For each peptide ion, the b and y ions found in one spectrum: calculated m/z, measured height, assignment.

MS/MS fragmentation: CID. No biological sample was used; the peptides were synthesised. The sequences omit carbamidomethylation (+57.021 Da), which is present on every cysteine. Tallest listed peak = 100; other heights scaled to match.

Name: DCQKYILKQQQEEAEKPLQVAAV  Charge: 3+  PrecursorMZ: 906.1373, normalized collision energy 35
260.160 1 y3
276.065 3 b2
348.145 1 b5^2
359.229 2 y4
404.123 7 b3
413.263 1 y8^2
461.229 1 b7^2
487.287 2 y5
513.303 2 y10^2
525.276 2 b8^2
532.218 6 b4
589.305 5 b9^2
600.372 1 y6
642.346 6 y12^2
653.335 9 b10^2
695.282 12 b5
697.424 19 y7
706.375 1 y13^2
717.364 15 b11^2
770.404 2 y14^2
781.885 32 b12^2
808.366 30 b6
825.519 28 y8
834.434 69 y15^2
846.406 44 b13^2
881.925 28 b14^2
898.481 4 y16^2
921.450 35 b7
946.446 100 b15^2
954.562 36 y9
955.023 36 y17^2
1010.494 72 b16^2
1011.565 42 y18^2
1025.599 17 y10
1049.545 13 b8
1059.020 7 b17^2
1093.097 35 y19^2
1115.562 25 b18^2
1154.642 14 y11
1177.603 8 b9
1179.592 51 b19^2
1221.174 7 y21^2
1229.126 43 b20^2
1264.644 40 b21^2
1283.684 9 y12
1300.163 9 b22^2
1301.189 7 y22^2
1305.662 3 b10
1411.743 4 y13
1433.721 1 b11
1539.801 1 y14
1562.763 1 b12
1667.860 1 y15
1691.806 1 b13
1762.843 1 b14
1891.885 1 b15

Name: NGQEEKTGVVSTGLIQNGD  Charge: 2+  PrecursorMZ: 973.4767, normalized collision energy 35
300.130 1 b3
305.109 1 y3
429.173 4 b4
433.168 16 y4
472.228 2 b9^2
546.252 12 y5
558.215 9 b5
565.278 1 b11^2
644.312 3 b13^2
659.336 2 y6
686.310 6 b6
700.854 6 b14^2
716.357 13 y7
757.396 6 b15^2
759.394 2 y15^2
787.358 13 b7
817.405 22 y8
821.426 11 b16^2
823.915 3 y16^2
844.380 6 b8
878.447 21 b17^2
904.437 93 y9
906.958 44 b18^2
916.455 13 y18^2
943.448 54 b9
1003.505 36 y10
1042.516 100 b10
1102.574 5 y11
1129.548 18 b11
1159.595 12 y12
1230.596 20 b12
1260.643 14 y13
1287.618 5 b13
1388.738 9 y14
1400.702 24 b14
1513.786 44 b15
1517.781 7 y15
1641.844 7 b16
1646.823 4 y16

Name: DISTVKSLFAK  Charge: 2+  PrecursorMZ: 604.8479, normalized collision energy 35
218.150 4 y2
229.118 10 b2
283.171 1 y5^2
316.150 3 b3
347.218 1 y6^2
365.218 7 y3
366.200 1 b7^2
396.753 2 y7^2
417.198 1 b4
422.742 1 b8^2
447.276 11 y8^2
478.302 4 y4
490.792 100 y9^2
496.277 1 b9^2
516.266 3 b5
531.795 1 b10^2
547.334 68 y10^2
565.334 26 y5
644.361 1 b6
693.429 38 y6
731.393 2 b7
792.498 20 y7
844.477 4 b8
893.545 15 y8
980.578 44 y9
991.546 5 b9
1062.583 7 b10

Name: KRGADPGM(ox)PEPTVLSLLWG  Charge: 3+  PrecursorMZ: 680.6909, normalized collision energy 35
207.135 1 b4^2
262.119 5 y2
264.648 1 b5^2
285.203 1 b2
313.174 1 b6^2
341.685 1 b7^2
342.225 1 b3
375.203 1 y3
413.262 1 b4
415.203 2 b8^2
488.287 1 y4
528.251 3 b10^2
528.289 3 b5
575.319 1 y5
627.301 1 b12^2
682.363 1 b7
688.403 1 y6
733.377 2 b14^2
776.893 2 b15^2
787.471 1 y7
829.398 1 b8
833.435 13 b16^2
888.519 1 y8
889.977 100 b17^2
956.485 1 y18^2
983.017 1 b18^2
985.572 1 y9
1055.494 1 b10
1114.614 1 y10
1152.547 1 b11
1211.667 1 y11
1253.594 1 b12
1512.777 1 y14
1698.841 1 y16

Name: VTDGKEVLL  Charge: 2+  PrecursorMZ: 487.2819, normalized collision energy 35
201.123 32 b2
245.186 20 y2
251.137 1 b5^2
301.200 1 y5^2
315.658 1 b6^2
316.150 3 b3
344.254 1 y3
365.193 4 b7^2
373.172 2 b4
387.224 1 y7^2
421.735 52 b8^2
437.748 7 y8^2
473.297 2 y4
501.267 3 b5
601.392 2 y5
630.309 3 b6
658.413 12 y6
729.378 46 b7
773.440 100 y7
842.462 93 b8
874.488 12 y8

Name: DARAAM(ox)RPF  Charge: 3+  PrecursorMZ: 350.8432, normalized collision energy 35
166.086 2 y1
172.090 1 b3^2
187.071 7 b2
207.608 1 b4^2
210.124 1 y3^2
243.127 11 b5^2
263.139 8 y2
283.641 10 y4^2
316.645 6 b6^2
319.160 4 y5^2
343.172 2 b3
354.679 2 y6^2
394.695 11 b7^2
414.210 4 b4
419.240 16 y3
432.729 100 y7^2
443.222 3 b8^2
468.248 15 y8^2
485.247 5 b5
566.276 23 y4
632.282 1 b6
637.313 1 y5
708.350 1 y6

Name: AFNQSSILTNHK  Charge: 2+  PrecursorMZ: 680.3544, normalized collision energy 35
219.113 5 b2
284.172 7 y2
333.156 5 b3
363.219 2 y6^2
398.215 15 y3
450.251 1 y8^2
461.214 9 b4
499.262 45 y4
514.280 11 y9^2
548.246 12 b5
571.302 100 y10^2
607.302 2 b11^2
612.346 54 y5
635.278 6 b6
644.836 29 y11^2
725.430 20 y6
748.362 5 b7
812.462 50 y7
861.446 8 b8
899.495 85 y8
962.494 4 b9
1027.553 18 y9
1076.537 2 b10
1141.596 14 y10
1213.596 8 b11

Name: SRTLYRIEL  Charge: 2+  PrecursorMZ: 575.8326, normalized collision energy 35
244.140 4 b2
261.145 5 y2
265.668 1 y4^2
311.171 1 b5^2
345.188 2 b3
347.200 1 y5^2
374.229 1 y3
389.222 17 b6^2
403.742 1 y6^2
445.764 10 b7^2
454.266 6 y7^2
458.272 3 b4
510.285 100 b8^2
530.330 6 y4
532.317 6 y8^2
621.336 4 b5
693.393 8 y5
777.437 2 b6
806.477 6 y6
890.521 16 b7
907.525 17 y7
1019.563 5 b8

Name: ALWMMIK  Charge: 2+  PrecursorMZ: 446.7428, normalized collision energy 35
147.113 2 y1
185.128 22 b2
260.197 2 y2
261.643 1 y4^2
354.682 10 y5^2
371.208 5 b3
391.237 3 y3
411.224 3 y6^2
502.248 2 b4
522.278 9 y4
633.289 3 b5
708.357 100 y5
746.373 7 b6
821.441 1 y6

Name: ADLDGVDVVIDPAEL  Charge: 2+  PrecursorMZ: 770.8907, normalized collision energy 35
261.145 1 y2
300.155 1 b3
332.182 1 y3
415.182 3 b4
429.234 13 y4
472.204 2 b5
544.261 45 y5
571.272 20 b6
657.345 24 y6
686.299 6 b7
756.414 100 y7
785.368 77 b8
855.482 4 y8
884.436 19 b9
970.509 27 y9
997.520 56 b10
1069.578 2 y10
1112.547 14 b11
1126.599 3 y11
1209.600 2 b12
1241.626 1 y12
1280.637 7 b13
1409.679 3 b14
1469.737 1 y14